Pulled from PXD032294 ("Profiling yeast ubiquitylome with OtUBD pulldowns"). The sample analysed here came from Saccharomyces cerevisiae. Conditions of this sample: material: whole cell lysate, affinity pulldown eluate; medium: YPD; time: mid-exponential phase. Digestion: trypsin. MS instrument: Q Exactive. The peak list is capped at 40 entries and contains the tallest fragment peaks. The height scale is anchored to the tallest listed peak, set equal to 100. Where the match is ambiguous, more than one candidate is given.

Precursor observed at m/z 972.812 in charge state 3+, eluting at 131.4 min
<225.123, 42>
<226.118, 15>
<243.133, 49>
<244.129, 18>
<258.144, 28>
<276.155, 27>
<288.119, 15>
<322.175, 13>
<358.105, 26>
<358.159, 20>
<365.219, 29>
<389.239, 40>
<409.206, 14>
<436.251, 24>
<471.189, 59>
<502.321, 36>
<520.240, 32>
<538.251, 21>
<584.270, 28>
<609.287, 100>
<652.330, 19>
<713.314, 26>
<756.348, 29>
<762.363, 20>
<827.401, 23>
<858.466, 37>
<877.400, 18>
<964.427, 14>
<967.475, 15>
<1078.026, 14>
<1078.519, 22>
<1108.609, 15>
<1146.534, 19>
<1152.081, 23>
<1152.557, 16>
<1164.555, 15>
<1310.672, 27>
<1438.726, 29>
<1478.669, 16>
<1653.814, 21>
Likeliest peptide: [Acetyl]-SLEDKFDSLSVSQGASDHINNQLLEK
How sure: confident
Close rivals: none
Modifications: acetylation on the N-terminus | Share of listed intensity explained: 54% | Bond coverage: 13 of 25 | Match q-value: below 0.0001 | Protein: Serine/threonine-protein kinase RIO1 (RIO1, Q12196) | Neutral mass: 2915.414 Da | Order not shown by the fragments: S1-L2, E3-F6, L9-S10, S12-Q13, G14-A15, S16-D17, H18-I19, N20-Q22, E25-K26
Annotated peaks: 225.123 is b2-H2O+, 243.133 is b2+, 244.129 is internal DK, 258.144 is y2-H2O+, 276.155 is y2+, 358.159 is internal LED, 389.239 is y3+, 502.321 is y4+, 520.240 is internal EDKF, 762.363 is b6+, 827.401 is y15++, 858.466 is y7+, 877.400 is b7+, 964.427 is b8+, 1078.026 is y20++, 1078.519 is y20++ iso1, 1108.609 is y9+, 1146.534 is b10-H2O+, 1164.555 is b10+, 1310.672 is y11+, 1438.726 is y13+, 1653.814 is y15+